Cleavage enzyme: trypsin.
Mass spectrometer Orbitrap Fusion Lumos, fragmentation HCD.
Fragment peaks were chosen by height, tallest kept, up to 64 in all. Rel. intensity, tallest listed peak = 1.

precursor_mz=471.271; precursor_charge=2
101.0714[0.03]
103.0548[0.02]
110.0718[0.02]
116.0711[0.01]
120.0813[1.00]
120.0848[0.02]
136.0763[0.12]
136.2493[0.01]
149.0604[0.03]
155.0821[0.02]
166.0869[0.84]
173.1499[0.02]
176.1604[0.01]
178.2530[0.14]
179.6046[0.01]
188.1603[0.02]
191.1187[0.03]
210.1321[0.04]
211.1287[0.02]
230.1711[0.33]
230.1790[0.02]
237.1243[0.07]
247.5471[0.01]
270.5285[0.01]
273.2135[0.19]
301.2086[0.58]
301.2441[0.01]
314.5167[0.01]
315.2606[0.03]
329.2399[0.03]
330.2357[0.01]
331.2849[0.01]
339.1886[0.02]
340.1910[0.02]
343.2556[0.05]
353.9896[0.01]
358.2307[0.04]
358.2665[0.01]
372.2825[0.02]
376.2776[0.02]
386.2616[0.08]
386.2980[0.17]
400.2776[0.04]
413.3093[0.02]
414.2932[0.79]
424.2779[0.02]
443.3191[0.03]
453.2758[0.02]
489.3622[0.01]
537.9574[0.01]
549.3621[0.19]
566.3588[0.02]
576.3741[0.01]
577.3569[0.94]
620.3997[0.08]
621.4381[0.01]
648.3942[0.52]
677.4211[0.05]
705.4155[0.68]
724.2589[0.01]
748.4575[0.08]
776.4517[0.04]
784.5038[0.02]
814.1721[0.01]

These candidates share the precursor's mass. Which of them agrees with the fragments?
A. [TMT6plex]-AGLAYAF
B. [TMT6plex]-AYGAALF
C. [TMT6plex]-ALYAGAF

It is C, [TMT6plex]-ALYAGAF. Compare the matched b and y ions: 6 for A, 3 for B and 8 for C.

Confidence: probable
Labelled peaks: 166.0869 y1; 237.1243 y2; 301.2086 b1; 414.2932 b2; 577.3569 b3; 648.3942 b4; 705.4155 b5; 776.4517 b6; 273.2135 a1; 386.2980 a2; 549.3621 a3; 620.3997 a4; 677.4211 a5; 748.4575 a6; 120.0813 immonium F; 136.0763 immonium Y; 230.1711 intact tag